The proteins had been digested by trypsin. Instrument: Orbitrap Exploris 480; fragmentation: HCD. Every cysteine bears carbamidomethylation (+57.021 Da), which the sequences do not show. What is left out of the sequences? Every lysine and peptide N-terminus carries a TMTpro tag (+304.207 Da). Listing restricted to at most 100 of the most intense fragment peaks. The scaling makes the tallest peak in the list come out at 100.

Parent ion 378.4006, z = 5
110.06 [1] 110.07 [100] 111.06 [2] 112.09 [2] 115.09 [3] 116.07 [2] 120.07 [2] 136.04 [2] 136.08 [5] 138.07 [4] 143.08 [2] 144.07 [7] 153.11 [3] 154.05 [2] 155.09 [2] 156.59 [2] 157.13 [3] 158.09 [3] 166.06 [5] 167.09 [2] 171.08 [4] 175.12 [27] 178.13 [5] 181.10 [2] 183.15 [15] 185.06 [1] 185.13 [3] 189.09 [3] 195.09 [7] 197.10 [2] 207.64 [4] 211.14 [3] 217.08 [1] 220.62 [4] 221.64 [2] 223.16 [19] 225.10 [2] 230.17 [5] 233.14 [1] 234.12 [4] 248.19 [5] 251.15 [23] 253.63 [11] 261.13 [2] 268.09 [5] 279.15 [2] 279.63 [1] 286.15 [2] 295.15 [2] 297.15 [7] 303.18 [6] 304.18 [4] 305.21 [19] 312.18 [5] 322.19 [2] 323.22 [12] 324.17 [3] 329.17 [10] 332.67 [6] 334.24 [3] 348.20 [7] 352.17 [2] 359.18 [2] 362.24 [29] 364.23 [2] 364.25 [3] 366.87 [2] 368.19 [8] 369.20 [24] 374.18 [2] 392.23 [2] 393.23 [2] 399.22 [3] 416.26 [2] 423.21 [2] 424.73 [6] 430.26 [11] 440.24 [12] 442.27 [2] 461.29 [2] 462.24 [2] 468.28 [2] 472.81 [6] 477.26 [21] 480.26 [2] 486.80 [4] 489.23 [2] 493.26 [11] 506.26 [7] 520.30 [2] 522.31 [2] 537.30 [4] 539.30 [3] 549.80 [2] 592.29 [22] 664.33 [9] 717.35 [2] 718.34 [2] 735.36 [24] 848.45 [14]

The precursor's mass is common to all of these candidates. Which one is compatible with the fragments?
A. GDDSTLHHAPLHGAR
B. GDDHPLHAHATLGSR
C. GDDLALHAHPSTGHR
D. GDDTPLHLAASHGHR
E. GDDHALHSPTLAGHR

D, peptide GDDTPLHLAASHGHR.

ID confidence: confident, 99%
What each peak is: {"y1": 175.12, "y2": 312.18, "y2++": 156.59, "y3": 369.20, "y4": 506.26, "y4++": 253.63, "y5++": 297.15, "y6": 664.33, "y6++": 332.67, "y7": 735.36, "y7++": 368.19, "y8": 848.45, "y8++": 424.73, "y9++": 493.26, "y9+++": 329.17, "y10++": 549.80, "y10+++": 366.87, "y11+++": 399.22, "b1": 362.24, "b2": 477.26, "b3": 592.29, "y1-NH3": 158.09, "y2-NH3": 295.15, "y3-NH3": 352.17, "y4-NH3": 489.23, "y7-H2O": 717.35, "y7-NH3": 718.34, "y7-H2O++": 359.18, "a1": 334.24, "internal AA-CO": 115.09, "internal AA": 143.08, "internal LA-CO": 157.13, "internal HG-CO": 167.09, "internal PL-CO": 183.15, "internal LA": 185.13, "internal DT-CO": 189.09, "internal HG": 195.09, "internal SH-CO": 197.10, "internal PL": 211.14, "internal DT": 217.08, "internal LH-CO": 223.16, "internal SH": 225.10, "internal LH": 251.15, "internal HLA": 322.19, "internal PLH": 348.20, "internal LHL": 364.23, "internal HLAA": 393.23, "internal PLHL": 461.29, "H immonium": 110.07, "R-NH3 immonium": 112.09, "tag ion": 305.21}